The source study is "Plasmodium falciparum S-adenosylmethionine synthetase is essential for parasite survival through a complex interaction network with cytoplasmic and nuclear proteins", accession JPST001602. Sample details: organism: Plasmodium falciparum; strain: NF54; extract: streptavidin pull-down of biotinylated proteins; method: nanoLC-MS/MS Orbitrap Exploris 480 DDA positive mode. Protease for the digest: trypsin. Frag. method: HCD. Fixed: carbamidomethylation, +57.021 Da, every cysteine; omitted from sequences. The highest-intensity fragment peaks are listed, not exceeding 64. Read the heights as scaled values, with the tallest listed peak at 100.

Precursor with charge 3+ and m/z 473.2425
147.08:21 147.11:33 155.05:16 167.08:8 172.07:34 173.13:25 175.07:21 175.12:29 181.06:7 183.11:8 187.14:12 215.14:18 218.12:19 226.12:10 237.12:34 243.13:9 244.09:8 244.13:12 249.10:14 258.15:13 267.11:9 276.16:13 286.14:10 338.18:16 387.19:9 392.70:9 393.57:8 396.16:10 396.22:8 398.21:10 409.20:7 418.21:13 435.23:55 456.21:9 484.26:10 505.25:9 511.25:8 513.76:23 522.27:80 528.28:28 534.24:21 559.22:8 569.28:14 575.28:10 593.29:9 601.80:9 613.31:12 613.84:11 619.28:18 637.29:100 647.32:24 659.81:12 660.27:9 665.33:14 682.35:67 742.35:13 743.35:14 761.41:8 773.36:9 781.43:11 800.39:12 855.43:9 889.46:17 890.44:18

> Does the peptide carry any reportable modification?
Negative.

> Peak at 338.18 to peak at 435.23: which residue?
Taking the difference yields 97.05, in agreement with proline (P), residue mass 97.05.

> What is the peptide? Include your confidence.
GNLKDPGVDSPYR
Est. probability: 0.99

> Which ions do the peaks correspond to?
175.12 (y1); 338.18 (y2); 435.23 (y3); 218.12 (y3²⁺); 522.27 (y4); 637.29 (y5); 890.44 (y8); 172.07 (b2); 528.28 (b5); 682.35 (b7); 781.43 (b8); 418.21 (y3-NH3); 619.28 (y5-H2O); 155.05 (b2-NH3); 511.25 (b5-NH3); 665.33 (b7-NH3); 244.13 (int KD); 456.21 (int PGVDS)
Probably co-isolated: TYEHEIIEEEK [z=3] - 147.11 (y1); 276.16 (y2); 534.24 (y4); 647.32 (y5); 660.27 (b5); 889.46 (y7)